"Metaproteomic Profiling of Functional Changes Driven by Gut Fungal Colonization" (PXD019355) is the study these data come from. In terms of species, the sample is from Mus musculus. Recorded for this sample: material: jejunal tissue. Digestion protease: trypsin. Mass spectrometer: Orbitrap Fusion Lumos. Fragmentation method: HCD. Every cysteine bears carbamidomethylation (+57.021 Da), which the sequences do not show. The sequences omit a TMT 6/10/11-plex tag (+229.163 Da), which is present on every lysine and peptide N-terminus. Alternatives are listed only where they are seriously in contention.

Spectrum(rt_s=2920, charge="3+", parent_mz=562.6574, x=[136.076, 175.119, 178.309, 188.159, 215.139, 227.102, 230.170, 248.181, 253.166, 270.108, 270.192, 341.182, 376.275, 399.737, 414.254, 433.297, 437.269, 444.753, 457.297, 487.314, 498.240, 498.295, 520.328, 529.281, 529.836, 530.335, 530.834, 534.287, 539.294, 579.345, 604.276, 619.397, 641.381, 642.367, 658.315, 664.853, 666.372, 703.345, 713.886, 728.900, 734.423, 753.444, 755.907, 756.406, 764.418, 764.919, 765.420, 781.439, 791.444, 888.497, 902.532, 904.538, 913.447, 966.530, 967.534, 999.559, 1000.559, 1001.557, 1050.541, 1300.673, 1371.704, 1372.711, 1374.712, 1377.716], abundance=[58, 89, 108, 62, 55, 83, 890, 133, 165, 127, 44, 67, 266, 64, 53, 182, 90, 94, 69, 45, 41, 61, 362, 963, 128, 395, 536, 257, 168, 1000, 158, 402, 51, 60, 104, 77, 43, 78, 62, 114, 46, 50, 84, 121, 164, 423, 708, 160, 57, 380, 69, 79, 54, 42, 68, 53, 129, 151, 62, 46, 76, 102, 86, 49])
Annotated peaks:
376.28: y1 +K
433.30: y2 +G
520.33: y3 +S
619.40: y4 +V
734.42: y5 +D
791.44: y6 +G
888.50: y7 +P
444.75: y7++
579.35: y9++ +LR
414.25: b2 +PS
529.28: b3 +D
642.37: b4 +L
399.74: b5++ +R
534.29: b8++ +PGD
781.44: b5-NH3
1050.54: b8-NH3
270.11: internal PGD
230.17: whole tag
Match: PSDLRPGDVSGK (prob. 99%)
PTMs: only the fixed ones | Chemical formula: C67[13C]8H126N18[15N]2O23 | Monoisotopic mass: 1684.9514 Da | Mass error: -0.6 ppm | Backbone bonds with an ion: 10 of 11 | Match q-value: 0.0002 | Protein: Caldesmon 1 (Cald1, E9QA15) | Location: 739-750 | Protein's organism: Mus musculus | Precursor neutral mass: 1684.950 Da